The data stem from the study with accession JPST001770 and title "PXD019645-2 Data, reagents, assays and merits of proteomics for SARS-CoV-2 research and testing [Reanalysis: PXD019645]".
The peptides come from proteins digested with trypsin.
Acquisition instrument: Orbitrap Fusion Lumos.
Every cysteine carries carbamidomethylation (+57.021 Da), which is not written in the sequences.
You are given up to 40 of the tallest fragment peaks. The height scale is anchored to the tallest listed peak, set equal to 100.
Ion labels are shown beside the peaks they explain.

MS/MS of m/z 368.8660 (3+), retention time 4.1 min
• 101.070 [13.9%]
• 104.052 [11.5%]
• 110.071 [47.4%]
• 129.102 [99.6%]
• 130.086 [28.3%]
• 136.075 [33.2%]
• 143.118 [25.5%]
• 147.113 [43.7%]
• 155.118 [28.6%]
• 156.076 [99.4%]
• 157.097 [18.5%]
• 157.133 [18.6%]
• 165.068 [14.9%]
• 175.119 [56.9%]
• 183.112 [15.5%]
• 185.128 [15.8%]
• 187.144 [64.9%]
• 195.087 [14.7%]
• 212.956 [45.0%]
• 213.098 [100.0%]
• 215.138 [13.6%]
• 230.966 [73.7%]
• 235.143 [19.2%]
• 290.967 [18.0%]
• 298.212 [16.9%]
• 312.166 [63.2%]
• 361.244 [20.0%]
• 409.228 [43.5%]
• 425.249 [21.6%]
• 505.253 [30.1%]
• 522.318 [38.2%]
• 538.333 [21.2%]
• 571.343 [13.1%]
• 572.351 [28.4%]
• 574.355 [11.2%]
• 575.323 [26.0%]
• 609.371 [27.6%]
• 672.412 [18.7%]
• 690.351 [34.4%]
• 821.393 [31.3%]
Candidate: no reliable match